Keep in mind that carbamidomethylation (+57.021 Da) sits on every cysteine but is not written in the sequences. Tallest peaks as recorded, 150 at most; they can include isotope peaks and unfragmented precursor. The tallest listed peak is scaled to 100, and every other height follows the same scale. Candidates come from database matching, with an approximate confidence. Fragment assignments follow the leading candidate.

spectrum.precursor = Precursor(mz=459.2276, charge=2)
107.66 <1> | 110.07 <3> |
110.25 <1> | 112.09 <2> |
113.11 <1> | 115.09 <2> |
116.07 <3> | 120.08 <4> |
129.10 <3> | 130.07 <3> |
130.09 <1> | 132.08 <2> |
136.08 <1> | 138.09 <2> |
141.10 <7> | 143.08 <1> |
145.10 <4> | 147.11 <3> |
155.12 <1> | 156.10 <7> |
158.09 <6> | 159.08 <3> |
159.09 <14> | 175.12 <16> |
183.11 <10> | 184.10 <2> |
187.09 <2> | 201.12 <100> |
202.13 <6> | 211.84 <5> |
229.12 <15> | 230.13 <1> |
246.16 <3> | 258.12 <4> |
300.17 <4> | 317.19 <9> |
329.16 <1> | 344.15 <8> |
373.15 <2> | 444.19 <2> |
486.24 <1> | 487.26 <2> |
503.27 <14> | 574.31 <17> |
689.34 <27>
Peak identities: [(175.12, "y(1)"), (246.16, "y(2)"), (317.19, "y(3)"), (503.27, "y(4)"), (574.31, "y(5)"), (689.34, "y(6)"), (229.12, "b(2)"), (344.15, "b(3)"), (158.09, "y(1)-NH3"), (300.17, "y(3)-NH3"), (486.24, "y(4)-NH3"), (201.12, "a(2)"), (115.09, "internal AA-CO"), (143.08, "internal AA"), (230.13, "internal AW-CO"), (258.12, "internal AW"), (329.16, "internal AWA"), (373.15, "internal DAW"), (444.19, "internal DAWA"), (112.09, "imm. R-NH3"), (159.09, "imm. W"), (202.13, "a(2) M+1")]
Possible peptides: {"DLDAWAAR": "99%"}
Monoisotopic mass: 916.4403 Da | Mass error: +0.4 ppm | Explained intensity: 78% | Source protein: DUF72 domain-containing protein (H16_A0058, Q0KFL1) | Organism: Cupriavidus necator | Measured neutral mass: 916.441 Da

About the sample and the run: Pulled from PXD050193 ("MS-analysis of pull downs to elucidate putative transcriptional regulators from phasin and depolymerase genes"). Sample from Cupriavidus necator H16. Biotinylated promoter DNA on streptavidin magnetic beads pulled down proteins from French-press lysates. Eluates were separated by SDS-PAGE, then in-gel reduced, alkylated and trypsin-digested, and desalted on C18 StageTips. Analysis used a 50 cm C18 nanoLC column on a Q Exactive HF, DDA top10 HCD. Recorded for this sample: strain: Re2058/pCB113 (derived from H16); material: promoter pull-down eluate from crude protein extract; medium: mineral salts medium with canola oil and urea; treatment: promoter DNA pull-down. Protease: trypsin. Recorded on Q Exactive HF. These are deconvoluted peaks, so an ion of higher charge, the precursor included, can appear at its 1+ m/z.